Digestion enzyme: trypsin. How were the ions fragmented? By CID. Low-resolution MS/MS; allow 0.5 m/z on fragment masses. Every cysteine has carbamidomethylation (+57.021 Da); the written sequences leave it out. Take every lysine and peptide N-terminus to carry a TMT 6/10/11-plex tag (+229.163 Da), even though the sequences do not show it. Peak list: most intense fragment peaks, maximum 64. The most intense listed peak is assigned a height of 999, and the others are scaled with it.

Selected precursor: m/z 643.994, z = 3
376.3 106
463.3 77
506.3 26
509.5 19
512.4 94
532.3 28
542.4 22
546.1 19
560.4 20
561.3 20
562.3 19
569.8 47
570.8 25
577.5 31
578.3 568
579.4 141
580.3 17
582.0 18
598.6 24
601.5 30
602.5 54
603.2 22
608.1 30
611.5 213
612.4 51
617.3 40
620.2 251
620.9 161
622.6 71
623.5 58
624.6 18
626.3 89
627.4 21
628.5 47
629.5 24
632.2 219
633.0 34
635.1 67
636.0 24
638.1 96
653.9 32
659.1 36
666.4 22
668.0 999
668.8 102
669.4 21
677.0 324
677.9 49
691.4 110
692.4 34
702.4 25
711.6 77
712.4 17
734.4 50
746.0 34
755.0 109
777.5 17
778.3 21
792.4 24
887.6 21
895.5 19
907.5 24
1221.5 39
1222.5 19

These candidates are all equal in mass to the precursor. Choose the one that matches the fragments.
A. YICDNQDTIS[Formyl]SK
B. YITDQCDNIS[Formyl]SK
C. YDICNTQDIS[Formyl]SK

(A)
Count the b and y ions that match: 11 for A, 6 for B and 7 for C.

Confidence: probable
Peak annotations: 668.0 (b9-H2O²⁺), 578.3 (y3), 677.0 (b9²⁺), 620.2 (b8²⁺), 611.5 (b8-H2O²⁺), 579.4 (y3 iso1), 691.4 (y4), 376.3 (y1), 638.1 (parent-H2O³⁺), 512.4 (b6²⁺), 463.3 (y2), 734.4 (b10²⁺), 569.8 (b7²⁺), 692.4 (y4 iso1), 506.3 (b2), 792.4 (y5), 907.5 (y6), 666.4 (b3)